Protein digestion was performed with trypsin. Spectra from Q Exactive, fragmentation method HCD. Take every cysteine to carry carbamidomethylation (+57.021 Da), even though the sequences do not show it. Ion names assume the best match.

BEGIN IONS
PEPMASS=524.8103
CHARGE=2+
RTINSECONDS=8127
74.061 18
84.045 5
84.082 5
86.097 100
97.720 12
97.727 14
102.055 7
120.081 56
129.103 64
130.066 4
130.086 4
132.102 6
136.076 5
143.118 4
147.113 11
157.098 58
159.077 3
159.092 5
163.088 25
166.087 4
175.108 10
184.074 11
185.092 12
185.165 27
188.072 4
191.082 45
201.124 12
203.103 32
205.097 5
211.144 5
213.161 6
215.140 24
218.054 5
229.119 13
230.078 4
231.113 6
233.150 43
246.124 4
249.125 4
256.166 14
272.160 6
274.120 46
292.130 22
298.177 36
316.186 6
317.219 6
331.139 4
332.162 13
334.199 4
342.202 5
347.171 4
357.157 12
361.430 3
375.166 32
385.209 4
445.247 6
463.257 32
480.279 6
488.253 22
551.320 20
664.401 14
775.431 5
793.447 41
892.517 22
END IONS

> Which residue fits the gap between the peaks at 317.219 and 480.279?
Delta = 163.060; match: tyrosine (Y) (residue mass 163.063).

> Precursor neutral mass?
1047.606 Da = 2 × (m/z − 1.00728).

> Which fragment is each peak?
147.11 is y1 +K | 317.22 is y3 +GL | 480.28 is y4 +Y | 551.32 is y5 +A | 664.40 is y6 +I | 793.45 is y7 +E | 892.52 is y8 +V | 157.10 is b1 +(+43.01)-L | 256.17 is b2 +V | 385.21 is b3 +E | 130.09 is y1-NH3 | 463.26 is y4-NH3 | 775.43 is y7-H2O | 129.10 is a1 | 292.13 is internal-AYG | 342.20 is internal-VEI | 84.05 is imm. E-H2O | 84.08 is imm. K-NH3 | 86.10 is imm. L/I | 102.06 is imm. E | 136.08 is imm. Y

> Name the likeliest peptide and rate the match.
(+43.01)-LVEIAYGLK
Confidence: probable, 85%

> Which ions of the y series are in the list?
y1, y3, y4, y5, y6, y7 and y8.